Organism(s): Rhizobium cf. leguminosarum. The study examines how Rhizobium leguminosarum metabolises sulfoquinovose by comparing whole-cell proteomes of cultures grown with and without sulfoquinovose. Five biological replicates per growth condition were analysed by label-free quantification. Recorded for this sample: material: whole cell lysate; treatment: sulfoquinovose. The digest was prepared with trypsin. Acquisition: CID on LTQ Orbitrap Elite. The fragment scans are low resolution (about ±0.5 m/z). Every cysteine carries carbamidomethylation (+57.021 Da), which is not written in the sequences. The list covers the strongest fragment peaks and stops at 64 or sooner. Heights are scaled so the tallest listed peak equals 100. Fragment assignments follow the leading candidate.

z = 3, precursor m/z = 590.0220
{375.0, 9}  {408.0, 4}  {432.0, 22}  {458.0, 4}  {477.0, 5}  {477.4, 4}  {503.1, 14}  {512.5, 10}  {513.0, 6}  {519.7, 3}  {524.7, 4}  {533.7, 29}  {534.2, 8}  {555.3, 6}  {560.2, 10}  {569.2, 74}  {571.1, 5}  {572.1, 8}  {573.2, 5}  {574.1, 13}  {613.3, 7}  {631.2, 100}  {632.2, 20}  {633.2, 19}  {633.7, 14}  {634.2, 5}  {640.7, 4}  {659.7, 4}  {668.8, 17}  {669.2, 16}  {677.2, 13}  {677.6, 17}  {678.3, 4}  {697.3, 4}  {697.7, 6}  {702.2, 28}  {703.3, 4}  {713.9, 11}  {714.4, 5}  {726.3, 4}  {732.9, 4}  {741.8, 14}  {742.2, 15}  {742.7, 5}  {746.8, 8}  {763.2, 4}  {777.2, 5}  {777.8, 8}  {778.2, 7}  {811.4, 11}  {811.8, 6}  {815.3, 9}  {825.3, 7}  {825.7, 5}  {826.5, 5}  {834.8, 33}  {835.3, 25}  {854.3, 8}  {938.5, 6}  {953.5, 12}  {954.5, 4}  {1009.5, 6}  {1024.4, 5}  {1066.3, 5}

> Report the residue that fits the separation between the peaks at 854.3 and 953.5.
The spacing of 99.2 matches valine (V), whose residue mass is 99.1.

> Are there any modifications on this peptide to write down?
No modifications to list.

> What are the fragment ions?
  375.0 y3+
  408.0 y9++
  432.0 y4+
  503.1 y5+
  533.7 b10++
  560.2 b11-H2O++
  569.2 b11++
  574.1 y6+
  613.3 y7-H2O+
  631.2 y7+
  632.2 y7+ M+1
  633.7 b13++
  668.8 b14++
  697.3 b15++
  702.2 y8+
  703.3 y8+ M+1
  746.8 b16++
  811.4 b17++ or y17-H2O++
  815.3 y9+
  854.3 b8+
  953.5 b9+
  954.5 b9+ M+1
  1009.5 y11-H2O+

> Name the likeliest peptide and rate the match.
KISLADLIVLAGAAGVEK (99%)

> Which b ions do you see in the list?
b8, b9, b10, b11, b13, b14, b15 and b16.

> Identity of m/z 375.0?
m/z 375.0 represents y3+, namely the last 3 residues (VEK), charge 1+.